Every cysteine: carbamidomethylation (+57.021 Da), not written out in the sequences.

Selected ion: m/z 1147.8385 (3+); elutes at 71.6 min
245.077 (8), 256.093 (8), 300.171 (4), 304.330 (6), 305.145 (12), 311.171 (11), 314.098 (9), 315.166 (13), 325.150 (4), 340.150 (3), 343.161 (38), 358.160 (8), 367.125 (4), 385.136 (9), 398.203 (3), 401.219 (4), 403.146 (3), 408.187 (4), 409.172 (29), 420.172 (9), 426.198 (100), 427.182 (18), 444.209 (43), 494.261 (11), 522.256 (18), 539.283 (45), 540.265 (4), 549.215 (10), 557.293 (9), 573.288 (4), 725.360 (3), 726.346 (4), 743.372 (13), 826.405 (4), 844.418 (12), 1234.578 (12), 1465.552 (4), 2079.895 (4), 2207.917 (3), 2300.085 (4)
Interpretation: DNLTLWTSETSDKNEDNEDTKVEDIEDSAQ (0.90)
PTMs: none
Monoisotopic mass: 3440.4863 Da
Intensity explained: 75%
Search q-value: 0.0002
Observed mass: 3440.494 Da
Residues whose order the peaks leave open: D1-L3, S8-D19, T20-I25, S28-Q30
Peak assignments: int ED = 245.08; int LW = 300.17; y3 = 305.15; a3 = 315.17; b3-H2O = 325.15; int EDI-H2O = 340.15; b3 = 343.16; int EDI = 358.16; int TLW = 401.22; y4-NH3 = 403.15; y4 = 420.17; b4-H2O = 426.20; b4-NH3 = 427.18; b4 = 444.21; b5-H2O = 539.28; b5-NH3 = 540.27; y5 = 549.22; b5 = 557.29; b6-H2O = 725.36; b6-NH3 = 726.35; b6 = 743.37; b7-H2O = 826.41; b7 = 844.42; y11 = 1234.58; b19 = 2207.92

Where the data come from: Proteins were proteolysed with trypsin. Tandem mass spectra were obtained on Q Exactive.